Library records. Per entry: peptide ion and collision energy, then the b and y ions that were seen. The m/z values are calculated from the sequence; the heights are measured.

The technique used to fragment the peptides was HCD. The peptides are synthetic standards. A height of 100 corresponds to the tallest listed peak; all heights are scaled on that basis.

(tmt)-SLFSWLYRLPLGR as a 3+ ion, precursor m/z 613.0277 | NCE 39
175.119 61 y1
221.642 6 y4++
232.140 9 y2
317.202 21 b1
345.224 6 y3
430.286 36 b2
437.767 6 y7++
442.277 67 y4
494.309 3 y8++
555.361 52 y5
577.355 48 b3
587.348 6 y9++
630.864 6 y10++
641.861 42 b8++
664.387 100 b4
698.403 15 b9++
704.398 15 y11++
746.929 6 b10++
760.940 15 y12++
803.471 12 b11++
831.982 24 b12++
850.466 48 b5
874.526 3 y7
963.550 24 b6
1126.613 9 b7

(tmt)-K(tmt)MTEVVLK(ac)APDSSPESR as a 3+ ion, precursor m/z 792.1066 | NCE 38
175.119 12 y1
262.151 33 y2
294.218 3 b1++
359.738 3 b2++
410.262 9 b3++
437.699 12 y8++
473.217 2 y9++
474.783 95 b4++
488.246 15 y4
524.317 100 b5++
573.852 90 b6++
575.278 5 y5
587.428 7 b1
630.393 31 b7++
662.310 53 y6
715.446 13 b8++
718.469 3 b2
750.965 3 b9++
777.337 11 y7
819.516 2 b3
874.390 51 y8
945.427 25 y9
948.559 12 b4
1047.627 13 b5
1115.533 13 y10
1146.696 10 b6
1228.617 8 y11
1259.780 7 b7
1327.685 3 y12

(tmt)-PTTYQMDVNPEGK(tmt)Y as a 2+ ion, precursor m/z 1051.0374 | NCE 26
428.271 26 b2
529.318 36 b3
539.339 12 y2
596.361 67 y3
692.382 31 b4
820.440 38 b5
822.456 100 y5
936.499 42 y6
951.481 25 b6
960.500 68 b13++
1035.567 65 y7
1066.508 74 b7
1150.594 14 y8
1165.576 23 b8
1279.619 33 b9
1281.635 20 y9
1409.693 8 y10

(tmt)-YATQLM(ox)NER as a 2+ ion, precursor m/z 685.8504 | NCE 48
175.119 100 y1
304.162 28 y2
393.234 62 b1
418.204 17 y3
464.271 56 b2
565.318 49 b3
693.377 45 b4
806.461 9 b5

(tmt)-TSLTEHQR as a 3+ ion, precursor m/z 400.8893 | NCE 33
175.119 43 y1
220.622 59 y3++
303.178 58 y2
335.667 12 y5++
392.209 6 y6++
418.250 93 b2
440.236 100 y3
449.745 6 b6++
531.334 43 b3
569.279 79 y4
632.382 18 b4
670.327 46 y5
761.424 14 b5
783.411 7 y6

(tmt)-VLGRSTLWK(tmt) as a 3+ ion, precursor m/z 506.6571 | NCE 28
281.681 8 y2++
328.226 38 b4++
329.239 25 b1
371.742 15 b5++
376.276 59 y1
422.266 8 b6++
442.323 7 b2
478.808 15 b7++
538.824 10 y7++
562.355 100 y2
571.848 13 b8++
595.366 30 y8++
675.439 21 y3
776.487 8 y4
863.519 11 y5

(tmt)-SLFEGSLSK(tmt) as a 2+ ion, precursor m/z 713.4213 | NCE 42
317.202 100 b1
376.276 38 y1
430.286 65 b2
463.308 45 y2
576.392 15 y3
577.355 34 b3
663.424 12 y4
706.397 28 b4
720.445 31 y5
763.419 16 b5
849.488 16 y6
850.451 27 b6
963.535 7 b7
996.556 12 y7
1050.567 5 b8
1109.640 5 y8

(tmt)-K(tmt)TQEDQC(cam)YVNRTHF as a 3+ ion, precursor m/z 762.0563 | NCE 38
166.086 2 y1
294.218 8 b1++
303.145 18 y2
344.742 5 b2++
404.193 5 y3
408.771 14 b3++
473.292 15 b4++
530.806 100 b5++
560.294 3 y4
587.428 5 b1
594.835 18 b6++
674.337 15 y5
674.850 25 b7++
773.405 14 y6
805.916 9 b9++
862.938 9 b10++
936.469 14 y7
940.988 3 b11++
991.512 6 b12++
1096.499 13 y8
1224.558 19 y9
1339.585 5 y10

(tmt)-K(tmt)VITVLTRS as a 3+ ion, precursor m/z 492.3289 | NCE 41
106.050 7 y1
262.151 5 y2
294.218 45 b1++
343.752 40 b2++
363.199 5 y3
400.294 52 b3++
450.818 100 b4++
476.283 10 y4
500.352 61 b5++
556.894 17 b6++
575.351 13 y5
587.428 11 b1
607.418 7 b7++
676.399 28 y6
789.483 18 y7
888.551 14 y8

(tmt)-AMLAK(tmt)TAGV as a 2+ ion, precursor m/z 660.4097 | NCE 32
301.207 41 b1
432.248 33 b2
487.317 39 b5++
537.841 43 b6++
545.332 23 b3
573.359 100 b7++
601.870 47 b8++
616.369 17 b4
704.450 16 y5
775.488 28 y6
888.572 21 y7
1019.612 25 y8

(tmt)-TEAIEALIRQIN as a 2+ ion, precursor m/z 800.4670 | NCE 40
133.061 4 y1
246.145 2 y2
331.218 41 b1
374.203 2 y3
414.259 1 y7++
460.260 74 b2
530.305 19 y4
531.298 77 b3
613.869 39 b9++
643.389 11 y5
644.382 52 b4
677.898 17 b10++
734.440 8 b11++
756.473 12 y6
773.424 86 b5
827.510 34 y7
844.461 100 b6
956.552 18 y8
957.545 61 b7
1069.636 13 y9
1070.630 15 b8
1140.674 18 y10
1226.731 1 b9
1269.716 9 y11
1354.789 3 b10